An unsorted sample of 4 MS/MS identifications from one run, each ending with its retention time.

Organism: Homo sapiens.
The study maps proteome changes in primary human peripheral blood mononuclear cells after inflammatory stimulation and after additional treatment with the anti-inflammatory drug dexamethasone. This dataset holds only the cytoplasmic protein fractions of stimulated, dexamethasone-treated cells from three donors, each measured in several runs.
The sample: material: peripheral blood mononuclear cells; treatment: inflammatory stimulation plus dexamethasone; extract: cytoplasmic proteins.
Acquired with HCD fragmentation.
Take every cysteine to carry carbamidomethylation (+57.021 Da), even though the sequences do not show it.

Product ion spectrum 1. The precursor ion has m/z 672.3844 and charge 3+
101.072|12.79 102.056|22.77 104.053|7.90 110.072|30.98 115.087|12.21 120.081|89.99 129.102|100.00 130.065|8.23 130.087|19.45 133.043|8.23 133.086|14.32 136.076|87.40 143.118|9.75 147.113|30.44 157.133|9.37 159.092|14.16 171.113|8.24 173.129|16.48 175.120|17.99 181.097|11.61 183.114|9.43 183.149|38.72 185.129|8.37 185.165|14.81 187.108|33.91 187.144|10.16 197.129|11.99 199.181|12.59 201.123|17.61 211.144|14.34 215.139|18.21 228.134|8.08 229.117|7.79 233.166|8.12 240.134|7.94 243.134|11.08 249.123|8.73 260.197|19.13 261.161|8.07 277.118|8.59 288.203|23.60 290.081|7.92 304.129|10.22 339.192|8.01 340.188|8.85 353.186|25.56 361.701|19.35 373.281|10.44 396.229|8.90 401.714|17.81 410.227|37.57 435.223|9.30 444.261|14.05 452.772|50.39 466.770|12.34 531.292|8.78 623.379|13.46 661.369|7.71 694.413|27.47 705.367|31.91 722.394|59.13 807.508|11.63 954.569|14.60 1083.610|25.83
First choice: KERPPNPIEFLASYLLK (secure, 99%)
Matched peaks: 147.113: y1; 260.197: y2; 373.281: y3; 187.144: y3++; 623.379: y5; 694.413: y6; 954.569: y8; 1083.610: y9; 722.394: b6; 361.701: b6++; 410.227: b7++; 466.770: b8++; 531.292: b9++; 661.369: b11++; 129.102: y1-H2O; 130.087: y1-NH3; 240.134: b2-H2O; 705.367: b6-NH3; 353.186: b6-NH3++; 401.714: b7-NH3++; 157.133: internal LA-CO; 183.149: internal PI-CO; 185.129: internal LA; 211.144: internal PI; 215.139: internal IE-CO; 233.166: internal FL-CO; 243.134: internal IE; 249.123: internal EF-CO; 261.161: internal FL; 277.118: internal EF; 340.188: internal PIE; 435.223: internal LASY; 102.056: imm E; 120.081: imm F; 136.076: imm Y
Elution time: 221.1 minutes

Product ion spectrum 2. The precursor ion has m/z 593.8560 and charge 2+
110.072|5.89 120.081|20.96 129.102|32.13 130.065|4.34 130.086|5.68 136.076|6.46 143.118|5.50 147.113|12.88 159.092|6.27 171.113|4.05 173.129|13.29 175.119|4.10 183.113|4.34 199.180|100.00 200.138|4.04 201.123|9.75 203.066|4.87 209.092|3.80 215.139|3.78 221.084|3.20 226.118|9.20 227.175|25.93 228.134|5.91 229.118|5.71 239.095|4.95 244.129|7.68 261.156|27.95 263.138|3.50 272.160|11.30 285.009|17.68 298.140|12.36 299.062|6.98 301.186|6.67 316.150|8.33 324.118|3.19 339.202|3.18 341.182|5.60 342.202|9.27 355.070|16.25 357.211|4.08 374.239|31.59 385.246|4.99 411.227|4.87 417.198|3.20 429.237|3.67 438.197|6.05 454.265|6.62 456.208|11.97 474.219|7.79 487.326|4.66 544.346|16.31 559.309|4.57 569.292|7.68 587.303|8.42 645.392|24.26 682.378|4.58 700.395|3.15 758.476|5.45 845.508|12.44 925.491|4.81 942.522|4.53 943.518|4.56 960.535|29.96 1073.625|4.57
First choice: LLDSLTGILNK (secure, 99%)
Matched peaks: 147.113: y1; 261.156: y2; 374.239: y3; 487.326: y4; 544.346: y5; 645.392: y6; 758.476: y7; 845.508: y8; 960.535: y9; 1073.625: y10; 227.175: b2; 342.202: b3; 429.237: b4; 129.102: y1-H2O; 130.086: y1-NH3; 244.129: y2-NH3; 357.211: y3-NH3; 942.522: y9-H2O; 943.518: y9-NH3; 411.227: b4-H2O; 682.378: b7-H2O; 199.180: a2; 143.118: internal GI-CO; 171.113: internal GI; 173.129: internal SL-CO; 183.113: internal SL-H2O; 200.138: internal LN-CO; 201.123: internal SL; 203.066: internal DS; 215.139: internal LT; 228.134: internal LN; 229.118: internal LD; 272.160: internal LTG; 298.140: internal LDS-H2O; 316.150: internal LDS; 385.246: internal LTGI; 417.198: internal DSLT
Elution time: 154.8 minutes

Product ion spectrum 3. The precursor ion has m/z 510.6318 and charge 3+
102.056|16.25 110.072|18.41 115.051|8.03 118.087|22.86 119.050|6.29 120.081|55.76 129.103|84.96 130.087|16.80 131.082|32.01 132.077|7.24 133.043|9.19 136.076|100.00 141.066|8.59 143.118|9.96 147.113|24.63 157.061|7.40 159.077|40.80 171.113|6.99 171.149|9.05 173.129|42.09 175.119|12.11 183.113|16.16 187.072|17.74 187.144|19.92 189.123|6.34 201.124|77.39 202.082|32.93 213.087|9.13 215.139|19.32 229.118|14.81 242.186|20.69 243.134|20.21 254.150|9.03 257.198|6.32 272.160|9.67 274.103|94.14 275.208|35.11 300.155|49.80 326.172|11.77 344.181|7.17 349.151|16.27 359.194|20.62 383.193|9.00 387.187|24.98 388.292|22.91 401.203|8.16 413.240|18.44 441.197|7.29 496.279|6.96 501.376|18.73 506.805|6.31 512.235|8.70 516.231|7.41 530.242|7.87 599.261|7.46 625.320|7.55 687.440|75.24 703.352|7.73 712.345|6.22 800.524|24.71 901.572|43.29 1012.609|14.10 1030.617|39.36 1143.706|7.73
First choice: ISADIETIGEILKK (secure, 99%)
Matched peaks: 147.113: y1; 275.208: y2; 388.292: y3; 501.376: y4; 687.440: y6; 800.524: y7; 901.572: y8; 1030.617: y9; 1143.706: y10; 201.124: b2; 272.160: b3; 387.187: b4; 129.103: y1-H2O; 130.087: y1-NH3; 257.198: y2-H2O; 1012.609: y9-H2O; 506.805: y9-H2O++; 183.113: b2-H2O; 254.150: b3-H2O; 712.345: b7-H2O; 173.129: a2; 359.194: a4; 274.103: internal SAD; 300.155: internal ADI; 326.172: internal IET-H2O; 344.181: internal IET; 401.203: internal ETIG; 413.240: internal IGEI; 102.056: imm E
Elution time: 142.7 minutes

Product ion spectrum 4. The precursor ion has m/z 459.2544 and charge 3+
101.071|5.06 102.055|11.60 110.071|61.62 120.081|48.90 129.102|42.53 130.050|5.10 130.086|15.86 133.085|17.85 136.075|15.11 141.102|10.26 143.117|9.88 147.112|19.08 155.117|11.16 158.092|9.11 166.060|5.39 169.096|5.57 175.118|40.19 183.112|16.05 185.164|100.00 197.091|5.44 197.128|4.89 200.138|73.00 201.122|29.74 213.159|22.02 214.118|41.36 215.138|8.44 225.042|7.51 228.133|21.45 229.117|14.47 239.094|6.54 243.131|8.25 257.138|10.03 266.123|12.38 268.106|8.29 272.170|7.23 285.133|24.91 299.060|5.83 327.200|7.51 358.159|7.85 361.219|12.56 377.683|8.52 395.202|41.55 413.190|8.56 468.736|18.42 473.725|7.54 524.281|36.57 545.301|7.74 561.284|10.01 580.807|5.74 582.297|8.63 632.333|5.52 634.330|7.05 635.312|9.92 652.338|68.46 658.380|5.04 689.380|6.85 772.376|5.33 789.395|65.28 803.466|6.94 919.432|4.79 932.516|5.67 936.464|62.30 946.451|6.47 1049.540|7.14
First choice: IVNIFHQYSVR (secure, 99%)
Matched peaks: 175.118: y1; 361.219: y3; 524.281: y4; 652.338: y5; 789.395: y6; 395.202: y6++; 936.464: y7; 468.736: y7++; 1049.540: y8; 582.297: y9++; 213.159: b2; 327.200: b3; 158.092: y1-NH3; 634.330: y5-H2O; 635.312: y5-NH3; 772.376: y6-NH3; 919.432: y7-NH3; 185.164: a2; 200.138: internal NI-CO; 214.118: internal VN; 228.133: internal NI; 257.138: internal FH-CO; 266.123: internal HQ; 285.133: internal FH; 413.190: internal FHQ; 101.071: imm Q; 110.071: imm H; 120.081: imm F; 136.075: imm Y
Elution time: 82.8 minutes